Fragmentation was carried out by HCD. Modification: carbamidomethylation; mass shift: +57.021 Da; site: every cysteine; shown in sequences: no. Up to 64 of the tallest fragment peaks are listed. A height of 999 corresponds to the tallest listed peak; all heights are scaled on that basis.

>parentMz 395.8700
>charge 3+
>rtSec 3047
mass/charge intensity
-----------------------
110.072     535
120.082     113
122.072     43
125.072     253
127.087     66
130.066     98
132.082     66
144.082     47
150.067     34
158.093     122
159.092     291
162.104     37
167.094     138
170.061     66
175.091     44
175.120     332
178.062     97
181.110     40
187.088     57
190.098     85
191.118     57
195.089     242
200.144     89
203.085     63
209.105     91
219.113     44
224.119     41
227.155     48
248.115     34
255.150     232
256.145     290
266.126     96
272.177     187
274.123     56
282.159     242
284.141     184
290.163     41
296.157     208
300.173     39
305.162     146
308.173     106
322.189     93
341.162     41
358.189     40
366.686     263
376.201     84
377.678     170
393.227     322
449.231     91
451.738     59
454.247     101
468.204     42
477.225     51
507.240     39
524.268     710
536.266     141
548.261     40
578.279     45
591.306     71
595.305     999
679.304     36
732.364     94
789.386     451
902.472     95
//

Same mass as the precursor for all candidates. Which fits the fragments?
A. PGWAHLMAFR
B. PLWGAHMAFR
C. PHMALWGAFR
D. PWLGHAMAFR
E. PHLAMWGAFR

Option: D; peptide: PWLGHAMAFR. The matched b and y ions number 5 for A, 8 for B, 3 for C, 14 for D and 3 for E.

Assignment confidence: 90%
Peak identities: immonium H 110.072, immonium F 120.082, y1-NH3 158.093, immonium W 159.092, internal GH-CO 167.094, internal AM-CO 175.091, y1 175.120, internal HA-CO 181.110, internal AF-CO 191.118, internal GH 195.089, internal AM 203.085, internal HA 209.105, internal AF 219.113, a2 256.145, internal GHA 266.126, internal WL-CO 272.177, internal AMA 274.123, b2 284.141, b5^2 296.157, internal WL 300.173, y2-NH3 305.162, internal LGH 308.173, y2 322.189, y6^2 366.686, y3-NH3 376.201, y3 393.227, y8^2 451.738, b4 454.247, y4-NH3 507.240, y4 524.268, y9-NH3^2 536.266, y5-NH3 578.279, b5 591.306, y5 595.305, y6 732.364, y7 789.386, y8 902.472